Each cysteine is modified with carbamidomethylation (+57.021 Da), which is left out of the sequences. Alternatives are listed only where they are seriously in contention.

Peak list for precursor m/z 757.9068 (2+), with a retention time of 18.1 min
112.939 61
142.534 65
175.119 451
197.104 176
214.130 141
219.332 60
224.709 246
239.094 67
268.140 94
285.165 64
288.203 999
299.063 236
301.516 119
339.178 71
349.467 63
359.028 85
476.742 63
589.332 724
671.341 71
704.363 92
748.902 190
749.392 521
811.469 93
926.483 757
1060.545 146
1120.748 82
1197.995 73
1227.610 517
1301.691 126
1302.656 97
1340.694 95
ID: GRAAVGGNKDTAEIR (confidence 99%)
Modified residues: none | Calculated monoisotopic mass: 1513.7961 Da | Share of listed intensity explained: 78% | Bond coverage: 7 of 14 | Neutral mass: 1513.799 Da | Order not shown by the fragments: G1-R2, A4-V5, G6-K9, T11-E13
Ions assigned: y1 at 175.119; y2 at 288.203; y5 at 589.332; y6 at 704.363; y10 at 1060.545; y13 at 1301.691; b2 at 214.130; b3 at 285.165; b10 at 926.483; b13 at 1227.610; b14 at 1340.694; b2-NH3 at 197.104; b3-NH3 at 268.140; b4-NH3 at 339.178; precursor-H2O++ at 748.902; precursor-NH3++ at 749.392

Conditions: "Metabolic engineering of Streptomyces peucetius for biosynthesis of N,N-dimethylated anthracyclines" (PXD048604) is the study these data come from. Species of origin: Streptomyces peucetius subsp. caesius. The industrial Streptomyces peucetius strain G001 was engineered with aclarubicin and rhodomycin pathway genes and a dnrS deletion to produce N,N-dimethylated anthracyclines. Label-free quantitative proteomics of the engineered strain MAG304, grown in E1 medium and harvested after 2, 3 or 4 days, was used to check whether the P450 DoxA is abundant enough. The protease here was trypsin. Instrument and fragmentation method: Q Exactive HF, HCD.